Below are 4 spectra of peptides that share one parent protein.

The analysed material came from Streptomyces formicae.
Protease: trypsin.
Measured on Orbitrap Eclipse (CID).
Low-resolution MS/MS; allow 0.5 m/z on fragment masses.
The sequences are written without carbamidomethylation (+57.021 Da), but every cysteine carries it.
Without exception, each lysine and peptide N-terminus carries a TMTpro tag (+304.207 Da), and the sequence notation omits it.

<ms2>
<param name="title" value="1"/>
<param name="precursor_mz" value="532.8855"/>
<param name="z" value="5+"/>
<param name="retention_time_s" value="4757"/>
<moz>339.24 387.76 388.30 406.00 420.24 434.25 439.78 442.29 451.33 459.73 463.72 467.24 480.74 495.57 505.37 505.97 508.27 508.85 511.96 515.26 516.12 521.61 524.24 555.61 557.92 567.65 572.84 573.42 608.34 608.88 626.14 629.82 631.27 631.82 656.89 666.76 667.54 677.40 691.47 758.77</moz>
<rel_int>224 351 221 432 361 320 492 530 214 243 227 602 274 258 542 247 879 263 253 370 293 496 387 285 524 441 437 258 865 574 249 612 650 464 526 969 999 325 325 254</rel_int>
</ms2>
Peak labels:
451.33	y1
608.34	y8++
505.97	y11+++
442.29	b1
387.76	b4++
480.74	b5++
666.76	b8++
758.77	b10++
Candidates:
1. HFGQWWDALAEHGVDRK, probability 0.99

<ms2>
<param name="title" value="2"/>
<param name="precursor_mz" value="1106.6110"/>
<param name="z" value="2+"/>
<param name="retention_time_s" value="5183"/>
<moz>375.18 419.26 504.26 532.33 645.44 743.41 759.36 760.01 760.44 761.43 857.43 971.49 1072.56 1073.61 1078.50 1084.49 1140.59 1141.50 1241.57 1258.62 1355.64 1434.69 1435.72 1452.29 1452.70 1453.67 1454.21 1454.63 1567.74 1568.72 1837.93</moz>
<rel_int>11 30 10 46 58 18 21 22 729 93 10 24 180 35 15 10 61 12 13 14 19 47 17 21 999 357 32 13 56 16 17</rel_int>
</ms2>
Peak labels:
375.18	y3
971.49	y9
1072.56	y10
1258.62	y12
1355.64	y13
1452.70	y14
1567.74	y15
419.26	b1
532.33	b2
645.44	b3
760.44	b4
1140.59	b8
1837.93	b15
1434.69	y14-H2O
743.41	b4-NH3
504.26	a2
761.43	b4 isotope
1073.61	y10 isotope
1141.50	b8 isotope
1453.67	y14 isotope
1568.72	y15 isotope
Candidates:
1. NLIDPPADTPTLGIDLSR, probability 0.99

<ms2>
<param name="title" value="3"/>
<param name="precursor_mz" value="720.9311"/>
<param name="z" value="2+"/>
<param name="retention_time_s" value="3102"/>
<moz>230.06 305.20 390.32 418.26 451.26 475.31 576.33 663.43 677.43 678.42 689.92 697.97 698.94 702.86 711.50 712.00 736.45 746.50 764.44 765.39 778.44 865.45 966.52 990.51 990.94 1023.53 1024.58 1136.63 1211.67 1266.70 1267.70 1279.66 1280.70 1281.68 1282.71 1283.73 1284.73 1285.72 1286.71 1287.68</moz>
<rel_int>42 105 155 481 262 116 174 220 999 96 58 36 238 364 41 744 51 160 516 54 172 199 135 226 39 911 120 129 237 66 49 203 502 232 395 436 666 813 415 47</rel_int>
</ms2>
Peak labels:
451.26	y1
677.43	y3
778.44	y4
865.45	y5
966.52	y6
1023.53	y7
418.26	b1
475.31	b2
576.33	b3
663.43	b4
764.44	b5
990.51	b7
746.50	b5-H2O
390.32	a1
736.45	a5
712.00	parent-H2O++
678.42	y3 isotope
765.39	b5 isotope
1024.58	y7 isotope
Candidates:
1. IGTSTPEK, probability 0.99

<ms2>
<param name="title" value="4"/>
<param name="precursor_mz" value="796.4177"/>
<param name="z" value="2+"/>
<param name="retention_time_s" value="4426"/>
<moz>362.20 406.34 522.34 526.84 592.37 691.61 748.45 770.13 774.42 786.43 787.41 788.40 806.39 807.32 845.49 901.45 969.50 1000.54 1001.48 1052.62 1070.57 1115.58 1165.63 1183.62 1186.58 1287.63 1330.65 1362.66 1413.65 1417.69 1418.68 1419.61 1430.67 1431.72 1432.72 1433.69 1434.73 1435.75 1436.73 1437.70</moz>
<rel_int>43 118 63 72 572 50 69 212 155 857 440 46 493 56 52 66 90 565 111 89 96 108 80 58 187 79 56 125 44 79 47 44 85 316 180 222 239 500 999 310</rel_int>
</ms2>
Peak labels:
522.34	y4
786.43	y6
901.45	y7
1000.54	y8
1115.58	y9
1186.58	y10
406.34	b1
592.37	b3
691.61	b4
806.39	b5
969.50	b6
1070.57	b7
1183.62	b8
1330.65	b9
1417.69	b10
1052.62	b7-H2O
1165.63	b8-H2O
807.32	b5 isotope
1001.48	y8 isotope
1418.68	b10 isotope
Candidates:
1. TADVDYTIFSR, probability 0.99

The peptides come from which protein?
Xaa-Pro dipeptidyl-peptidase C-terminal domain-containing protein (KY5_7108, A0A291QKT7).

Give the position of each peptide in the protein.
HFGQWWDALAEHGVDRK (326-342), IGTSTPEK (450-457), TADVDYTIFSR (539-549), NLIDPPADTPTLGIDLSR (601-618).

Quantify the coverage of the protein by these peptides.
The coverage comes to 54 of 667 residues, or 8%.